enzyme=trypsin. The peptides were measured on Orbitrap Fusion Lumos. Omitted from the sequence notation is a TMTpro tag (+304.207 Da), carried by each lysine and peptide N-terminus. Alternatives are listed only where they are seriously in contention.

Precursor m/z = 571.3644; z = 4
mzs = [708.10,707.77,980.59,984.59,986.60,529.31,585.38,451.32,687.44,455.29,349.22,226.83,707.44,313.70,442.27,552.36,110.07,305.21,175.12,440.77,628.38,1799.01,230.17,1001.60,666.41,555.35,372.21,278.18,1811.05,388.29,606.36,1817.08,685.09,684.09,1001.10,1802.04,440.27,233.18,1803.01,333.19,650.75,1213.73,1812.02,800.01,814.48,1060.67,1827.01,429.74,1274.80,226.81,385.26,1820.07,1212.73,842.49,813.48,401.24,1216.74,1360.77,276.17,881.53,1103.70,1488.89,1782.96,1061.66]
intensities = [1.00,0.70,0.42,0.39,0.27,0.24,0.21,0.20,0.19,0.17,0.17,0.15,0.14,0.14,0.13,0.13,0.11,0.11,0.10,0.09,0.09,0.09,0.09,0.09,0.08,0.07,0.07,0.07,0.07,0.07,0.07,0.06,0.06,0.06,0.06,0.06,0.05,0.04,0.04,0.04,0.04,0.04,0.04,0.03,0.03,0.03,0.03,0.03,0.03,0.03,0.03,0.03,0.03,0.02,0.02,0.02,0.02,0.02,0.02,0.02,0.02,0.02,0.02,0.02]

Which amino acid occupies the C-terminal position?
Arginine, symbol R.

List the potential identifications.
GKDVTIKVPVGTR [99%]

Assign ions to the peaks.
175.12 -> y1; 276.17 -> y2; 305.21 -> intact tag; 333.19 -> y3; 455.29 -> b3²⁺; 529.31 -> y5; 552.36 -> b7³⁺; 555.35 -> b5²⁺; 585.38 -> b8³⁺; 628.38 -> y6; 650.75 -> b10³⁺; 687.44 -> y10²⁺; 1060.67 -> y7; 1274.80 -> y9; 1488.89 -> y11

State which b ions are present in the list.
b3, b5, b7, b8 and b10.

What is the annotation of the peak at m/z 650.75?
Identity of m/z 650.75: b10³⁺ - the first 10 residues (GKDVTIKVPV), charge 3+.